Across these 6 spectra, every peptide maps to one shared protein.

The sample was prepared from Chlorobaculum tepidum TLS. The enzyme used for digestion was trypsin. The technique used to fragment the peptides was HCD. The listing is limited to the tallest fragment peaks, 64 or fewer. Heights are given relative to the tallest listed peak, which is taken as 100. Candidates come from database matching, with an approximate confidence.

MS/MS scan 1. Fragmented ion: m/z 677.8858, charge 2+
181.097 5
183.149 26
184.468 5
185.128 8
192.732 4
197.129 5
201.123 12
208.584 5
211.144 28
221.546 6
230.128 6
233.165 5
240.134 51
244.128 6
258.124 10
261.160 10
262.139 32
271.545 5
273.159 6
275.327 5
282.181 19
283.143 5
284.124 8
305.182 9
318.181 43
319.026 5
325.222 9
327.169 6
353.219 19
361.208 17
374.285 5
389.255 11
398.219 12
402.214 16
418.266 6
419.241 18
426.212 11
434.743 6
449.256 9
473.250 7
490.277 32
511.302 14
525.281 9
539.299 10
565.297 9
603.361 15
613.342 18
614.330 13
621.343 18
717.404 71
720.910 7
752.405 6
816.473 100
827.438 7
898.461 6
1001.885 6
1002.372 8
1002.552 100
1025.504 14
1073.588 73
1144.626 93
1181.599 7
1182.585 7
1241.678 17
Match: LPAAWVNIAPFR
Estimated confidence: near certain
Also possible: none
Ion assignments: 183.15: a2, 185.13: internal IA, 211.14: b2, 230.13: internal AW-CO, 240.13: internal PAA, 258.12: internal AW, 282.18: b3, 325.22: a4, 353.22: b4, 402.21: y3-NH3, 419.24: y3, 426.21: internal PAAW, 473.25: y4-NH3, 490.28: y4, 511.30: a5, 525.28: internal PAAWV, 539.30: b5, 603.36: y5, 621.34: y11++, 717.40: y6, 752.41: b7, 816.47: y7, 1002.55: y8, 1073.59: y9, 1144.63: y10, 1241.68: y11

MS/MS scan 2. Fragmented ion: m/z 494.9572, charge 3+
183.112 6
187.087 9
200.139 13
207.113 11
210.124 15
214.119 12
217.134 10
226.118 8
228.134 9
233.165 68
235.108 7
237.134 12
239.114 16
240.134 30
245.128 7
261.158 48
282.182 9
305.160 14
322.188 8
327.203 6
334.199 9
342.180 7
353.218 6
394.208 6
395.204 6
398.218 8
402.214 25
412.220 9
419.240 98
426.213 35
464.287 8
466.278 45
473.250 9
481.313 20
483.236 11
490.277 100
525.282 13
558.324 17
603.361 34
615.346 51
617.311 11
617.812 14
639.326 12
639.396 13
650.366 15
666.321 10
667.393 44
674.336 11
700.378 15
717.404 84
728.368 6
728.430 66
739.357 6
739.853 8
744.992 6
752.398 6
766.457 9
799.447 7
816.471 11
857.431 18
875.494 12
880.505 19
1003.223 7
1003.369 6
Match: KLPAAWVNIAPFR
Estimated confidence: near certain
Also possible: none
Ion assignments: 200.14: internal NI-CO, 210.12: y3++, 214.12: internal VN, 217.13: internal PF-CO, 228.13: internal NI, 240.13: internal PAA, 245.13: internal PF, 282.18: internal LPA, 305.16: y2-NH3, 322.19: y2, 327.20: internal VNI, 334.20: b6++, 353.22: internal LPAA, 402.21: y3-NH3, 419.24: y3, 426.21: internal PAAW, 464.29: b5-NH3, 473.25: y4-NH3, 481.31: b5, 490.28: y4, 525.28: internal PAAWV, 603.36: y5, 639.33: internal PAAWVN, 639.40: a6, 650.37: b6-NH3, 667.39: b6, 700.38: y6-NH3, 717.40: y6, 766.46: b7, 799.45: y7-NH3, 816.47: y7, 880.51: b8

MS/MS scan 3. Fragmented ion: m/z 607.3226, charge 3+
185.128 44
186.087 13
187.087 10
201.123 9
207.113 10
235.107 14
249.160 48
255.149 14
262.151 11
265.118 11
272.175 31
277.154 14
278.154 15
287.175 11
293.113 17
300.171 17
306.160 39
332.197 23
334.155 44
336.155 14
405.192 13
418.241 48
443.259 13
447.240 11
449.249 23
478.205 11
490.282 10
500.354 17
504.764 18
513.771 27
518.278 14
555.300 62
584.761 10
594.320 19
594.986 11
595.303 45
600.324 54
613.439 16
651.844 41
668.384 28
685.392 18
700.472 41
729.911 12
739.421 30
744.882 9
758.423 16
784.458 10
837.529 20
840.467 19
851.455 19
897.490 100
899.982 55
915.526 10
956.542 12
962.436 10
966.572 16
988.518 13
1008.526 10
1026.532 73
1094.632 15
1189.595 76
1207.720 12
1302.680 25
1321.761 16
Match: LAFWLYEGTALHGVSR
Estimated confidence: near certain
Also possible: none
Ion assignments: 185.13: b2, 249.16: internal LY-CO, 262.15: y2, 265.12: internal YE-CO, 272.18: internal WL-CO, 277.15: internal LY, 278.15: y5++, 293.11: internal YE, 300.17: internal WL, 306.16: internal FW-CO, 332.20: b3, 334.16: internal FW, 405.19: internal AFW, 418.24: y4, 447.24: internal FWL, 449.25: y9++, 490.28: a4, 504.76: y10-H2O++, 513.77: y10++, 518.28: b4, 555.30: y5, 595.30: y11++, 651.84: y12++, 668.38: y6, 739.42: y7, 744.88: y13++, 840.47: y8, 897.49: y9, 1008.53: y10-H2O, 1026.53: y10, 1189.60: y11, 1302.68: y12

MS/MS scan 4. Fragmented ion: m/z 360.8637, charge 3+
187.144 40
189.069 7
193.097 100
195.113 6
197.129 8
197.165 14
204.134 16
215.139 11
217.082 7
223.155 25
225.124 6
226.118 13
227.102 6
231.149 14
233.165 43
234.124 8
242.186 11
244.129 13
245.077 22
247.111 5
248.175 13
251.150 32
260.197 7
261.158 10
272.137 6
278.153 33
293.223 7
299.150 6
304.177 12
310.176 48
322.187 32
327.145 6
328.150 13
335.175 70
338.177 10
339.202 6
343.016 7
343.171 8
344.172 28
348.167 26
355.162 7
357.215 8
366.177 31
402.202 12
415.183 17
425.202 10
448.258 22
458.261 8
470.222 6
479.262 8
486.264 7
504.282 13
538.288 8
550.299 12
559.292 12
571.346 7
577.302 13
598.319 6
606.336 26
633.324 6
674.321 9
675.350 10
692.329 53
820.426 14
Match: FLKDELGMK
Estimated confidence: near certain
Also possible: none
Ion assignments: 233.17: a2, 244.13: b4-NH3++, 261.16: b2, 278.15: y2, 335.18: y3, 357.22: internal LKD, 402.20: y7-NH3++, 415.18: internal DELG, 448.26: y4, 504.28: b4, 559.29: y5-H2O, 577.30: y5, 633.32: b5, 674.32: y6-H2O, 692.33: y6, 820.43: y7

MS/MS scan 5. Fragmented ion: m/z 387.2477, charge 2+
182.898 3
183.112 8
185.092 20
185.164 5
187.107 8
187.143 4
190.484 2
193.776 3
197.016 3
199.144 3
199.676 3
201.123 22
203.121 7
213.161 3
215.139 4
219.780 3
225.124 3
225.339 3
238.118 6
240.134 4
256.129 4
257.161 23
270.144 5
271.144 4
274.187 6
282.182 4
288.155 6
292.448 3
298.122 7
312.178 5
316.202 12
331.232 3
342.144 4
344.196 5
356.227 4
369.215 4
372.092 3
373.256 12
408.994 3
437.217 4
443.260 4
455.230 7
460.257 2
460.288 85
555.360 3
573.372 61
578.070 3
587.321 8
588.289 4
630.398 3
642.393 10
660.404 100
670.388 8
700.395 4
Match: LSISVVR
Estimated confidence: near certain
Also possible: none
Ion assignments: 183.11: b2-H2O, 187.11: internal SV, 199.14: internal VV, 201.12: b2, 257.16: y2-NH3, 270.14: internal SIS-H2O, 274.19: y2, 288.16: internal SIS, 356.23: y3-NH3, 373.26: y3, 443.26: y4-NH3, 460.29: y4, 555.36: y5-H2O, 573.37: y5, 642.39: y6-H2O, 660.40: y6

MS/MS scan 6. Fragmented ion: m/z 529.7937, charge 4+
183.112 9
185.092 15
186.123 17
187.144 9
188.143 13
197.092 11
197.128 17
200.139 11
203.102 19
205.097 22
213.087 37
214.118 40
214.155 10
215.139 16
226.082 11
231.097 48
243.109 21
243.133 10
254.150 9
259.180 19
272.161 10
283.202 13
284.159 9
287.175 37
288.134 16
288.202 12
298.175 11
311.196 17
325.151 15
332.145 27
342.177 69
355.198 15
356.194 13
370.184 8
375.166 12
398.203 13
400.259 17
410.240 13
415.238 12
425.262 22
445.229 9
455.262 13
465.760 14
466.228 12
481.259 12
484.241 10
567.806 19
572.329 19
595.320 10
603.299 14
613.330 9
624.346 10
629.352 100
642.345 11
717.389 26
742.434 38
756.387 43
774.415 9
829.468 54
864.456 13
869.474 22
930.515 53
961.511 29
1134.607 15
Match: TEKPSVNLLGFTSLGFHLR
Estimated confidence: near certain
Also possible: none
Ion assignments: 185.09: internal PS, 186.12: internal VN-CO, 203.10: a2, 205.10: internal GF, 213.09: b2-H2O, 214.12: internal VN, 231.10: b2, 284.16: internal PSV, 288.20: y2, 355.20: internal EKP, 370.18: b7-NH3++, 398.20: internal PSVN, 415.24: y7++, 425.26: y3, 465.76: y8++, 567.81: y10++, 572.33: y4, 624.35: y11++, 629.35: y5, 642.35: b6, 742.43: y6, 756.39: b7, 829.47: y7, 869.47: b8, 930.52: y8, 1134.61: y10

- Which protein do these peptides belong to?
  Light-independent protochlorophyllide reductase subunit B (bchB, Q9F715).

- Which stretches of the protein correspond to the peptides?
  LAFWLYEGTALHGVSR (3-18), LSISVVR (55-61), TEKPSVNLLGFTSLGFHLR (151-169), KLPAAWVNIAPFR (201-213), LPAAWVNIAPFR (202-213), FLKDELGMK (316-324).

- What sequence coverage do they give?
  They cover 64 of 537 residues (12%).